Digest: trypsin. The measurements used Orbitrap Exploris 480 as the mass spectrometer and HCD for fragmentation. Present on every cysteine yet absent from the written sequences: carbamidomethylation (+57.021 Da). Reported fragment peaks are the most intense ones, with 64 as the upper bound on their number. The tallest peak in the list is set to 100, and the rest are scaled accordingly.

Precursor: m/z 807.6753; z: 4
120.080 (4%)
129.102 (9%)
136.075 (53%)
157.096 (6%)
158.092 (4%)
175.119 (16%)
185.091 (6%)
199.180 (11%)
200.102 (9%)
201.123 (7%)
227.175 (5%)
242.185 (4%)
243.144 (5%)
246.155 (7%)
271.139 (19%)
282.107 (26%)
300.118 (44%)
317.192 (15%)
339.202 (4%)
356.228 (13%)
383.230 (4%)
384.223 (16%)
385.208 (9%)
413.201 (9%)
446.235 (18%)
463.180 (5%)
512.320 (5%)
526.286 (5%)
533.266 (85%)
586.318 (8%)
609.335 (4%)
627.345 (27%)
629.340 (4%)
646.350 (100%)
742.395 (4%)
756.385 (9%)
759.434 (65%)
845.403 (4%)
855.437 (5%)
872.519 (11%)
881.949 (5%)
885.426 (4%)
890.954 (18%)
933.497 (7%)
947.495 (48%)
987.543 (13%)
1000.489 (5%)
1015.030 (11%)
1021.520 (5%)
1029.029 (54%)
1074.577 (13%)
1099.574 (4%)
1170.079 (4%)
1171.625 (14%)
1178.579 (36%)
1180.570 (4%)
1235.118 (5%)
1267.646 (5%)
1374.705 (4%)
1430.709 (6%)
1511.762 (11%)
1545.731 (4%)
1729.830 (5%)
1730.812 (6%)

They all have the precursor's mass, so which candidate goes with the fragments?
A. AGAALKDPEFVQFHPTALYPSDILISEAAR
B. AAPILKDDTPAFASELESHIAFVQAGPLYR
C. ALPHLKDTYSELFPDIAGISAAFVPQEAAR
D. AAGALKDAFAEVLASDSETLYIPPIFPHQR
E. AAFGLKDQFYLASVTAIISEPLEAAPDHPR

It's A: AGAALKDPEFVQFHPTALYPSDILISEAAR.

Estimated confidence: very strong, 99%
Fragment matches: y6 = 646.350, y5 = 533.266, y7 = 759.434, b19 2+ = 1029.029, Imm-Y = 136.075, b18 2+ = 947.495, internal PSD = 300.118, b22 2+ = 1178.579, b7 = 627.345, internal PSD-H2O = 282.107, b4 = 271.139, b17 2+ = 890.954, y4 = 446.235, y1 = 175.119, b5 = 384.223, y3 = 317.192, y11 = 1171.625, y10 = 1074.577, a5 = 356.228, y9 = 987.543, y8 = 872.519, internal IL-CO = 199.180, b14 = 1511.762, b3 = 200.102, internal PSDI = 413.201, b14 2+ = 756.385, y11 2+ = 586.318, y2 = 246.155, internal IS = 201.123, internal PS = 185.091, internal PS-CO = 157.096, internal IL = 227.175, b23 2+ = 1235.118, a4 = 243.144, b6 = 512.320, internal YPSD = 463.180, b16 2+ = 855.437, internal PSDIL = 526.286, b17-H2O 2+ = 881.949, internal LK = 242.185, b7-H2O = 609.335, b13 = 1374.705, b11 = 1099.574, Imm-F = 120.080, y1-NH3 = 158.092, internal PTAL = 383.230